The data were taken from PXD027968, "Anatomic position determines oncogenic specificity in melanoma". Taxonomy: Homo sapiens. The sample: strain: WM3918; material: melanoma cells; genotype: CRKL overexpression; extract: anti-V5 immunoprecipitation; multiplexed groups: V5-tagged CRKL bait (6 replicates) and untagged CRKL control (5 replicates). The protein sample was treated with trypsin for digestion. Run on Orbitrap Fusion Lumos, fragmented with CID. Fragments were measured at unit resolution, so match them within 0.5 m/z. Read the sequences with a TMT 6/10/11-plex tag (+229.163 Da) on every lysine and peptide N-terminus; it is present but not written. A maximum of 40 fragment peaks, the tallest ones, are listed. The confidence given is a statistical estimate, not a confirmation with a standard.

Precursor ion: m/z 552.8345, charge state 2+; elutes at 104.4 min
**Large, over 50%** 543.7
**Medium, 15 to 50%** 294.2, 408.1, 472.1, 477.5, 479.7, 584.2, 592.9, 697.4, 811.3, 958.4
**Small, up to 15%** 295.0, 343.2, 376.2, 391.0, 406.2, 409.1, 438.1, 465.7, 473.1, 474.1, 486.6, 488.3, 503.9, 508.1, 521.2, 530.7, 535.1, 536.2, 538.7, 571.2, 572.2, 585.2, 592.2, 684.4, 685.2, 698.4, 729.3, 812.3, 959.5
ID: LAGIINFQ
Match probability: 99%
Error: +0.2 ppm
Explained intensity: 57%
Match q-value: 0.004
From protein: 26S proteasome non-ATPase regulatory subunit 12 (PSMD12, O00232)
Precursor neutral mass: 1103.654 Da
Cleavage: one end was not made by the enzyme
Order not fixed by the main ion series: A2-I4
Identified fragments: 294.2 [y2], 343.2 [b1], 391.0 [y3-NH3], 408.1 [y3], 409.1 [y3 isotope], 521.2 [y4], 543.7 [precursor-H2O²⁺], 584.2 [b4], 585.2 [b4 isotope], 697.4 [b5], 698.4 [b5 isotope], 811.3 [b6], 812.3 [b6 isotope], 958.4 [b7], 959.5 [b7 isotope]